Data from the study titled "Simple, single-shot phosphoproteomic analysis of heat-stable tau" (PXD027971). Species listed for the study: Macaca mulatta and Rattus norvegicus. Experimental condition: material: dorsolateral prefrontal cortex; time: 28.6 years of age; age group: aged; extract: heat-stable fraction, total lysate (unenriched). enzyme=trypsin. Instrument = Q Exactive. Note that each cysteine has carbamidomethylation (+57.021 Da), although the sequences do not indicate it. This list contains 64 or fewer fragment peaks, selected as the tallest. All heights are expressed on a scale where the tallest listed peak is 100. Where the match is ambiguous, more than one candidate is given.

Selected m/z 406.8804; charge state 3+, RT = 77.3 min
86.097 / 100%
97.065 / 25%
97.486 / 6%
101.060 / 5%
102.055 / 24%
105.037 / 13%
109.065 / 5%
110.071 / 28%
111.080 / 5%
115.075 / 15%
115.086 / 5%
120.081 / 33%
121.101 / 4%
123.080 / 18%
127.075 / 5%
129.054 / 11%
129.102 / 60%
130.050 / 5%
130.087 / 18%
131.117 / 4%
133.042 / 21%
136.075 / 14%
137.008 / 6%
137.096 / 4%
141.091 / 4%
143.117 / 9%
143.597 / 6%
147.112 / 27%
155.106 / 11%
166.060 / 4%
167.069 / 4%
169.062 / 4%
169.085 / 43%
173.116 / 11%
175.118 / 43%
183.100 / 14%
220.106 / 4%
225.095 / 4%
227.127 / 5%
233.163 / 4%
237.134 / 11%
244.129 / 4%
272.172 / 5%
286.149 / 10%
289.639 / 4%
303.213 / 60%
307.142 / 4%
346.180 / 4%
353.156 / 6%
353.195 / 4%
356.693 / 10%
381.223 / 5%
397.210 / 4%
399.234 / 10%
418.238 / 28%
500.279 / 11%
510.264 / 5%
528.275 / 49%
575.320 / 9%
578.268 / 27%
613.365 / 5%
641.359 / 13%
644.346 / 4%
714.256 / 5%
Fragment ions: 86.097 L/I immonium | 303.213 y2+ | 528.275 b4+ | 175.118 y1+ | 418.238 y3+ | 578.268 y4+ | 102.055 a1+ | 133.042 C(cam) immonium | 641.359 b5+ | 500.279 a4+ | 399.234 b3+ | 286.149 b2+ | 143.597 y2-NH3++ | 510.264 b4-H2O+ | 381.223 b3-H2O+ | 613.365 a5+ | 346.180 y5++ | 244.129 DK internal | 289.639 y4++
Sequences that fit:
  ERLELCDKR: 0.99
Modifications: only the fixed ones | Theoretical neutral mass: 1217.6187 Da | Error: +0.6 ppm | Observed mass: 1217.619 Da